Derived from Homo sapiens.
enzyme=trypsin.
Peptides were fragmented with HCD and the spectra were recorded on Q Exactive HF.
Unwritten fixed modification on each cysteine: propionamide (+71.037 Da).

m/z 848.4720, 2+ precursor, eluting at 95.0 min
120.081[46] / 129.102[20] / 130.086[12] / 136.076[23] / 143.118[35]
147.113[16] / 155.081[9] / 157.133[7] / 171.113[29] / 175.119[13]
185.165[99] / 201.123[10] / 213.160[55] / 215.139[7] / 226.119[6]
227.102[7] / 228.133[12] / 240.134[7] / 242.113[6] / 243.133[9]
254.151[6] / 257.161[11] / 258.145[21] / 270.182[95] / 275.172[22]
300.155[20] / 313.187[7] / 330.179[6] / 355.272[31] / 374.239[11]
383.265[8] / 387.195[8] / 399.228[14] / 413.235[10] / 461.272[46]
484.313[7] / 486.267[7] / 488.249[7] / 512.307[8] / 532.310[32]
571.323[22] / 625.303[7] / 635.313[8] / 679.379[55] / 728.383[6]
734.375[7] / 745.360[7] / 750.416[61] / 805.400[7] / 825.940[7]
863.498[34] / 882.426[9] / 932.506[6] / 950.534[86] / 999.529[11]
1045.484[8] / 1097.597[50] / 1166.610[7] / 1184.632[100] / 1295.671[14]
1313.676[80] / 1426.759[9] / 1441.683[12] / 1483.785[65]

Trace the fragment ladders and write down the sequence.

Converting the precursor at m/z 848.4720 (2+) to neutral mass gives 1694.929 Da.

y ladder, starting at 19.018 for water plus a proton, read from the C-terminus:
y1 147.113: +128.095 = K
y2 275.172: +128.059 = Q
y3 374.239: +99.067 = V
y4 461.272: +87.033 = S
y5 532.310: +71.038 = A
y6 679.379: +147.069 = F
y7 750.416: +71.037 = A
y8 863.498: +113.082 = L/I
y9 950.534: +87.036 = S
y10 1097.597: +147.063 = F
y11 1184.632: +87.035 = S
y12 1313.676: +129.044 = E
y13 1426.759: +113.083 = L/I
y14 1483.785: +57.026 = G
Last y -> MH+ (whole peptide): 212.15 = possibly L/I + V (order not shown)

The b ions, taken from the N-terminus, build up from a proton (1.007):
b2 213.160: +212.153 = possibly L/I + V (order not shown)
b3 270.182: +57.022 = G
b4 383.265: +113.083 = L/I
b5 512.307: +129.042 = E

Sequence with mass gaps: {212.153}GLESFSLAFASVQK. Any L could be I.

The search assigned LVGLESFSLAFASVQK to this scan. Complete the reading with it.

The gap of 212.153 is LV, calculated 212.152.
Calculated mass 1694.924 Da; observed 1694.929 Da.

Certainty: 99%
Ion assignments: 120.081 [imm F]; 129.102 [y1-H2O]; 130.086 [y1-NH3]; 143.118 [GL-CO internal]; 147.113 [y1]; 171.113 [GL internal]; 185.165 [a2]; 201.123 [SL internal]; 213.160 [b2]; 215.139 [LE-CO internal]; 228.133 [VQ internal]; 243.133 [LE internal]; 257.161 [y2-H2O]; 258.145 [y2-NH3]; 270.182 [b3]; 275.172 [y2]; 300.155 [GLE internal]; 355.272 [a4]; 374.239 [y3]; 383.265 [b4]; 461.272 [y4]; 484.313 [a5]; 512.307 [b5]; 532.310 [y5]; 679.379 [y6]; 750.416 [y7]; 863.498 [y8]; 950.534 [y9]; 1097.597 [y10]; 1184.632 [y11]; 1295.671 [y12-H2O]; 1313.676 [y12]; 1426.759 [y13]; 1483.785 [y14]